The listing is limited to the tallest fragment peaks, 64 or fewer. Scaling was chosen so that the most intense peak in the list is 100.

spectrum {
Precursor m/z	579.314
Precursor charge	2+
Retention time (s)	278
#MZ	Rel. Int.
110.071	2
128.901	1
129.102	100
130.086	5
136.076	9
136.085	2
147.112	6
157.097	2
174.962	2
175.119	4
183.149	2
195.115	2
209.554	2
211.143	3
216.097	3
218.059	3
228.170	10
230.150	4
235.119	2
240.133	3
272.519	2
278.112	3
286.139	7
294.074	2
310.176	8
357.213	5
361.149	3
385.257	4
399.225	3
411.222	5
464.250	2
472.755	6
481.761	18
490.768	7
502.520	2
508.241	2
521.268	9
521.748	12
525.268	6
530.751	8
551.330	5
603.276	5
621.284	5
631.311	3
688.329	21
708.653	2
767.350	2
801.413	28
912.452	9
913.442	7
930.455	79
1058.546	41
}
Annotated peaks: y1-H2O at 129.102, y1-NH3 at 130.086, imm Y at 136.076, y1 at 147.112, b2-NH3 at 211.143, internal NT at 216.097, b2 at 228.170, internal YN at 278.112, y2 at 310.176, b3 at 357.213, y3 at 411.222, y4-NH3 at 508.241, y8-NH3^2 at 521.268, y4 at 525.268, y5 at 688.329, y6 at 801.413, y7-H2O at 912.452, y7 at 930.455, y8 at 1058.546
Best match: VKELYNTYK [80%] or VKEIYNTYK [20%]
I/L variants: identical fragment masses.

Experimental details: Conditions of this sample: material: cells. Enzyme: trypsin. The mass spectrometer used for acquisition was Orbitrap Fusion Lumos.